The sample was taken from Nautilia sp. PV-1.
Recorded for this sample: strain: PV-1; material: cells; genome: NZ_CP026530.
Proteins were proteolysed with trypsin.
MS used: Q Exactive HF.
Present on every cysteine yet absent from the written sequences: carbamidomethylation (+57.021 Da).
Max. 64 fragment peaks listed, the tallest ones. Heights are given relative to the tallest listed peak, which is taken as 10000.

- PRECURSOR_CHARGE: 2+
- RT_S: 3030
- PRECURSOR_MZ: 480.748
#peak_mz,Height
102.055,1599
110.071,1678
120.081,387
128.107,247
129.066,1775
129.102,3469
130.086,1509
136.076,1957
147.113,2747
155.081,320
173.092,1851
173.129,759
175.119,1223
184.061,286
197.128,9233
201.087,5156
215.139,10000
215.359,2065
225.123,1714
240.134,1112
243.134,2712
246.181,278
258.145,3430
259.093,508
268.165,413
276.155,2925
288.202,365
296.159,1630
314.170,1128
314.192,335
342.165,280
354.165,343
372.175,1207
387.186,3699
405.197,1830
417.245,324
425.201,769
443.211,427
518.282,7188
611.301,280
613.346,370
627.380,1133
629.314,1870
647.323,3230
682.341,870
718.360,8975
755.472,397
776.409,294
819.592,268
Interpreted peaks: y1 +K (147.113) | y2 +E (276.155) | y3 +E (405.197) | y4 +L (518.282) | y5 +E (647.323) | y6 +A (718.360) | b2 +EI (243.134) | b3 +A (314.170) | b4 +E (443.211) | y1-H2O (129.102) | y1-NH3 (130.086) | y2-H2O (258.145) | y3-H2O (387.186) | y5-H2O (629.314) | b2-H2O (225.123) | b3-H2O (296.159) | b4-H2O (425.201) | a1 (102.055) | a2 (215.139) | internal AE-CO (173.092) | internal AE (201.087) | internal EE (259.093) | internal ELE-H2O (354.165) | internal ELE (372.175)
Likeliest peptide: EIAELEEK
Certainty: 0.99
Theoretical neutral mass: 959.4811 Da | Explained intensity: 72% | Cleavages seen: 6 of 7 | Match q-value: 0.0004 | Observed mass: 959.481 Da | Residues whose order the peaks leave open: E1-I2